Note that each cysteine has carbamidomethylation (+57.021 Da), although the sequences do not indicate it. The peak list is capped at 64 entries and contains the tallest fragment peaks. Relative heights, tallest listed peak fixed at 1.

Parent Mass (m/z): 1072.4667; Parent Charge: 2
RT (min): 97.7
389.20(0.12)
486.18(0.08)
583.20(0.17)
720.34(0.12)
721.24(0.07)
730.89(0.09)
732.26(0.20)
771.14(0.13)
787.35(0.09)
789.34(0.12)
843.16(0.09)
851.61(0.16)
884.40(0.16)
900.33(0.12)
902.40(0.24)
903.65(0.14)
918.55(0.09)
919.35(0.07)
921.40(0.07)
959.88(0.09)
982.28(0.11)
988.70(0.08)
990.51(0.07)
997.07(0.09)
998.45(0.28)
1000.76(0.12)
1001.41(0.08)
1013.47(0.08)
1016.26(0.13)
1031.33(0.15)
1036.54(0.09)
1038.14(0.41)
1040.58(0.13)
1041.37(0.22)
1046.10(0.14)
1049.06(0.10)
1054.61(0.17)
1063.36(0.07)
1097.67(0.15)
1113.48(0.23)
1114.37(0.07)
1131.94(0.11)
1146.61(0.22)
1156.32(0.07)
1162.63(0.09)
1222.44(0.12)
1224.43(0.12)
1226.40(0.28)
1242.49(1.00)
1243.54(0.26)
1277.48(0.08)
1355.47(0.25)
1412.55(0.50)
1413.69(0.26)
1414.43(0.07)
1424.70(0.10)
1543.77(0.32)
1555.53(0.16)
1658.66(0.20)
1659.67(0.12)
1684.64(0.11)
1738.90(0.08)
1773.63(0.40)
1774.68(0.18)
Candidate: SGLIDDMGIEDM[Oxidation]MMEALEK
Est. probability: 60%
Runners-up: SGLIDDMGIEDMM[Oxidation]MEALEK 40%
These differ only in where the modification sits.
Peak annotations (best match):
389.20(0.12) [y3]
486.18(0.08) [b5]
583.20(0.17) [b6-H2O]
720.34(0.12) [y6]
721.24(0.07) [y6 iso1]
730.89(0.09) [unassigned]
732.26(0.20) [b7]
771.14(0.13) [unassigned]
787.35(0.09) [unassigned]
789.34(0.12) [b8]
843.16(0.09) [unassigned]
851.61(0.16) [unassigned]
884.40(0.16) [b9-H2O]
900.33(0.12) [unassigned]
902.40(0.24) [b9]
903.65(0.14) [unassigned]
918.55(0.09) [unassigned]
919.35(0.07) [unassigned]
921.40(0.07) [unassigned]
959.88(0.09) [unassigned]
982.28(0.11) [unassigned]
988.70(0.08) [unassigned]
990.51(0.07) [unassigned]
997.07(0.09) [unassigned]
998.45(0.28) [y8]
1000.76(0.12) [unassigned]
1001.41(0.08) [unassigned]
1013.47(0.08) [b10-H2O]
1016.26(0.13) [unassigned]
1031.33(0.15) [b10]
1036.54(0.09) [unassigned]
1038.14(0.41) [unassigned]
1040.58(0.13) [unassigned]
1041.37(0.22) [unassigned]
1046.10(0.14) [unassigned]
1049.06(0.10) [unassigned]
1054.61(0.17) [unassigned]
1063.36(0.07) [precursor-H2O 2+]
1097.67(0.15) [unassigned]
1113.48(0.23) [y9]
1114.37(0.07) [y9 iso1]
1131.94(0.11) [unassigned]
1146.61(0.22) [b11]
1156.32(0.07) [unassigned]
1162.63(0.09) [unassigned]
1222.44(0.12) [unassigned]
1224.43(0.12) [y10-H2O]
1226.40(0.28) [unassigned]
1242.49(1.00) [y10]
1243.54(0.26) [y10 iso1]
1277.48(0.08) [unassigned]
1355.47(0.25) [y11]
1412.55(0.50) [y12]
1413.69(0.26) [y12 iso1]
1414.43(0.07) [unassigned]
1424.70(0.10) [unassigned]
1543.77(0.32) [y13]
1555.53(0.16) [b14]
1658.66(0.20) [y14]
1659.67(0.12) [y14 iso1]
1684.64(0.11) [b15]
1738.90(0.08) [unassigned]
1773.63(0.40) [y15]
1774.68(0.18) [y15 iso1]

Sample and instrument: Enzyme used for proteolysis: trypsin. Fragment ions were generated by CID. The fragment scans are low resolution (about ±0.5 m/z).